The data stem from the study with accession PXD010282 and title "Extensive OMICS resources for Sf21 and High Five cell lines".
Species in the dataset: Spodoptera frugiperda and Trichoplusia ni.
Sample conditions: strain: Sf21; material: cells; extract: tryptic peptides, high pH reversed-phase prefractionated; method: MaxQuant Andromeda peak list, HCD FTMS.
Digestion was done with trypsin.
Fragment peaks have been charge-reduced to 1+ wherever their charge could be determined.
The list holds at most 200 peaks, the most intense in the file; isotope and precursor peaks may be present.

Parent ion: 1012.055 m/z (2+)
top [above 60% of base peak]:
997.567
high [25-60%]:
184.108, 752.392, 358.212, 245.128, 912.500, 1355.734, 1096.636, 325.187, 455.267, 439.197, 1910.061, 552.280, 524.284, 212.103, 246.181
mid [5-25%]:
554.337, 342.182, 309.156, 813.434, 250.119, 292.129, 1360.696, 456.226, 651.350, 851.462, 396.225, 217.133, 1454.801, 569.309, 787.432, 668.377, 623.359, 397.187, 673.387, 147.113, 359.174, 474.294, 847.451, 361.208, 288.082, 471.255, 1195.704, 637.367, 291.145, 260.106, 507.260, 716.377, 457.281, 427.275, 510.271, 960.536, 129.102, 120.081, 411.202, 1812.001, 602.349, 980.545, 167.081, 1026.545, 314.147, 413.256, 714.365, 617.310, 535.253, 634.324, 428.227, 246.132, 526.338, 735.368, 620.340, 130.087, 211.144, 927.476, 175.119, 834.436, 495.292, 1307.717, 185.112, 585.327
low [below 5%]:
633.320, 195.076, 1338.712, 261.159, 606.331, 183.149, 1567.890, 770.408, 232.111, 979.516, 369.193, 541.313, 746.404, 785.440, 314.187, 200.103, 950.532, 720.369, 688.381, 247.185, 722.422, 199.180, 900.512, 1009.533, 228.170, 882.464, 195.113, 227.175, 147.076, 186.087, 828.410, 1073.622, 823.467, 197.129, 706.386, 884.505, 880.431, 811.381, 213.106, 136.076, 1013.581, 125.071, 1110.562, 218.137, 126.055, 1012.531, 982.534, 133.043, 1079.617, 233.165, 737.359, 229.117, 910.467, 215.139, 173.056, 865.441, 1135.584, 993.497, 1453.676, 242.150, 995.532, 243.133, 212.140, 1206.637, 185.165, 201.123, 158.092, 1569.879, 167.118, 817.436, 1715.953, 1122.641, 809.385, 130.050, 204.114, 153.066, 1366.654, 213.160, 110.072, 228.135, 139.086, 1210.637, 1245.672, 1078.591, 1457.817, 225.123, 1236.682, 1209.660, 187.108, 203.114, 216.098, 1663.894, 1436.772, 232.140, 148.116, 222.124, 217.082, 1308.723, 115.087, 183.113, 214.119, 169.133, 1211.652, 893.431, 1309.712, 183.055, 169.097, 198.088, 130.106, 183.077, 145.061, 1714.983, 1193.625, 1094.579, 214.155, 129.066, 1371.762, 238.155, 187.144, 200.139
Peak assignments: 147.113: y1 +K, 246.181: y2 +V, 361.208: y3 +D, 474.294: y4 +L, 602.349: y5 +Q, 673.387: y6 +A, 787.432: y7 +N, 900.512: y8 +L, 997.567: y9 +P, 1096.636: y10 +V, 1195.704: y11 +V, 1355.734: y12 +C[Carbamidomethyl], 1454.801: y13 +V, 1567.890: y14 +L, 1812.001: y16 +PF, 212.103: b2 +NP, 309.156: b3 +P, 456.226: b4 +F, 569.309: b5 +L, 668.377: b6 +V, 828.410: b7 +C[Carbamidomethyl], 927.476: b8 +V, 1026.545: b9 +V, 1236.682: b11 +PL, 129.102: y1-H2O, 130.087: y1-NH3, 228.170: y2-H2O, 585.327: y5-NH3, 770.408: y7-NH3, 980.545: y9-NH3, 1079.617: y10-NH3, 1338.712: y12-NH3, 195.076: b2-NH3, 291.145: b3-H2O, 292.129: b3-NH3, 439.197: b4-NH3, 552.280: b5-NH3, 651.350: b6-NH3, 811.381: b7-NH3, 184.108: a2, 428.227: a4, 541.313: a5, 158.092: internal-NA-CO, 167.118: internal-PP-CO, 169.133: internal-VP-CO, 183.149: internal-PL-CO, 185.165: internal-LV-CO, 186.087: internal-NA, 195.113: internal-PP, 197.129: internal-VP, 200.103: internal-AQ, 200.139: internal-LN-CO, 201.123: internal-LD-CO, 211.144: internal-PL, 213.160: internal-LV, 214.155: internal-QL-CO, 217.133: internal-PF-CO, 228.135: internal-LN, 229.117: internal-LD, 232.111: internal-VC[Carbamidomethyl]-CO, 233.165: internal-FL-CO, 242.150: internal-QL, 245.128: internal-PF, 260.106: internal-VC[Carbamidomethyl], 261.159: internal-FL, 314.147: internal-NAQ, 325.187: internal-PLN, 342.182: internal-PPF, 358.212: internal-PFL, 359.174: internal-VC[Carbamidomethyl]V, 396.225: internal-PLNA, 455.267: internal-PPFL, 457.281: internal-PFLV, 524.284: internal-PLNAQ, 554.337: internal-PPFLV, 617.310: internal-PFLVC[Carbamidomethyl], 637.367: internal-PLNAQL, 714.365: internal-PPFLVC[Carbamidomethyl], 716.377: internal-PFLVC[Carbamidomethyl]V, 120.081: immonium F, 133.043: immonium C(cam), 130.106: y1-H2O iso1, 148.116: y1 iso1, 185.112: a2 iso1, 213.106: b2 iso1, 218.137: internal-PF-CO iso1, 246.132: internal-PF iso1, 247.185: y2 iso1
Sequence: NPPFLVC[Carbamidomethyl]VVPLNAQLDVK 99%
Modified residues: carbamidomethylation on C7
Calculated monoisotopic mass: 2022.0972 Da
Backbone bonds with an ion: 16 of 17
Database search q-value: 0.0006
Neutral mass: 2022.095 Da